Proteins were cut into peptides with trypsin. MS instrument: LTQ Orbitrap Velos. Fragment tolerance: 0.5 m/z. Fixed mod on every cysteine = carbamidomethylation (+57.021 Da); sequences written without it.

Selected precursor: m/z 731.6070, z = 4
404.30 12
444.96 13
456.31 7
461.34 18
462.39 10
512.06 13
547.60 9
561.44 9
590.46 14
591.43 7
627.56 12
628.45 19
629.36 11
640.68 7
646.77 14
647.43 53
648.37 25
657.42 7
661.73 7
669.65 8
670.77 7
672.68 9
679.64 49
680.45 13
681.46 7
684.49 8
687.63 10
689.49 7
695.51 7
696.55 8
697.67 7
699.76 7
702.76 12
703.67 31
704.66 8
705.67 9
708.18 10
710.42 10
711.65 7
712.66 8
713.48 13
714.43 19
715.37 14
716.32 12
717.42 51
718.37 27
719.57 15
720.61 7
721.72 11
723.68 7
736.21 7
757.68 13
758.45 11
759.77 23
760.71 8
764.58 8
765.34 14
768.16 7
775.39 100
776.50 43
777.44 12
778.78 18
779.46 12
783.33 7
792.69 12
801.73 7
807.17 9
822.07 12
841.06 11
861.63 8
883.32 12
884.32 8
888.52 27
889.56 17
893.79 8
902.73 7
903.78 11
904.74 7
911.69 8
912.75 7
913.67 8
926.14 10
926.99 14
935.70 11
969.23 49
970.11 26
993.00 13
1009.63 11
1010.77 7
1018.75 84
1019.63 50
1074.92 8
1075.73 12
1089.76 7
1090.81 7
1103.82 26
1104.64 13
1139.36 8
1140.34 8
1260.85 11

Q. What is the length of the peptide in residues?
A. The peptide is 29 residues long.

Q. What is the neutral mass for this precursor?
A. M = (m/z − 1.00728) × 4 = 2922.399 Da.

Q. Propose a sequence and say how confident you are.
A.
- IGLGNFHALVACGGFSYGDVLGAGEGWAK [99%]

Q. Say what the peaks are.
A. y3 at 404.30, y4 at 461.34, y5 at 590.46, y6 at 647.43, y7 at 718.37, y8 at 775.39, y9 at 888.52, y9++ at 444.96, y14++ at 705.67, b10++ at 512.06, b11++ at 547.60, b12++ at 627.56, b14++ at 684.49, b18++ at 911.69, b19++ at 969.23, b20++ at 1018.75, b22++ at 1103.82, b23++ at 1139.36, b26++ at 1260.85, y5 isotope at 591.43, y6 isotope at 648.37, y7 isotope at 719.57, y8 isotope at 776.50, y9 isotope at 889.56

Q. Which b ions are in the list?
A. b10, b11, b12, b14, b18, b19, b20, b22, b23 and b26.

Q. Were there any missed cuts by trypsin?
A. It has none.

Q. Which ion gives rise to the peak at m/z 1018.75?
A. Identity of m/z 1018.75: b20++ - the first 20 residues (IGLGNFHALVACGGFSYGDV), charge 2+.

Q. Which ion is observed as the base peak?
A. Ion y8 is the peak at m/z 775.39: the last 8 residues (GAGEGWAK), charge 1+.